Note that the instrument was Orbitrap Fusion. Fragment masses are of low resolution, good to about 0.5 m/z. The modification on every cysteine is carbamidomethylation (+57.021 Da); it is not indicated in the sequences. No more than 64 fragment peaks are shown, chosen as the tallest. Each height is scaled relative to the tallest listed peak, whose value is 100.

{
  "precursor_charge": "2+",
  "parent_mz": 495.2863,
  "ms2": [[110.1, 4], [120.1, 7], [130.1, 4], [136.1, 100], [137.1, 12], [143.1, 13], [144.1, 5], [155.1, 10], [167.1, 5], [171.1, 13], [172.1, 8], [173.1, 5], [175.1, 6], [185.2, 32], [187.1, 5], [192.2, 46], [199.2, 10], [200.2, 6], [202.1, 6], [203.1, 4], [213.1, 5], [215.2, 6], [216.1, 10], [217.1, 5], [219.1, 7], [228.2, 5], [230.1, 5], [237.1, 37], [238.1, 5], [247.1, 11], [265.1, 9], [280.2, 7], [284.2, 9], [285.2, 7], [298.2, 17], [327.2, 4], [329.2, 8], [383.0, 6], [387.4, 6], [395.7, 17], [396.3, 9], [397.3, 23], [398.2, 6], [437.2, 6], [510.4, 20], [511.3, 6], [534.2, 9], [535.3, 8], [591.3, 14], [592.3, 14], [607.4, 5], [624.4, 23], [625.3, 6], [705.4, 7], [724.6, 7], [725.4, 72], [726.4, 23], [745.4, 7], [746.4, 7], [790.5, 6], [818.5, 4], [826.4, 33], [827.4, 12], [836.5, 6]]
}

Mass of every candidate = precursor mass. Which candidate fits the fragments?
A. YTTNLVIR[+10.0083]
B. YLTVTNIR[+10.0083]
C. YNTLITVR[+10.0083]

A. The b and y ion matches total 8 for A, 3 for B and 3 for C.

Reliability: 99%
Ions assigned:
- y1, 185.2
- y2, 298.2
- y3, 397.3
- y4, 510.4
- y5, 624.4
- y6, 725.4
- y7, 826.4
- b2, 265.1
- y1-H2O, 167.1
- y2-H2O, 280.2
- y5-NH3, 607.4
- b2-H2O, 247.1
- a2, 237.1
- y3 isotope, 398.2
- y4 isotope, 511.3
- y5 isotope, 625.3
- y6 isotope, 726.4
- y7 isotope, 827.4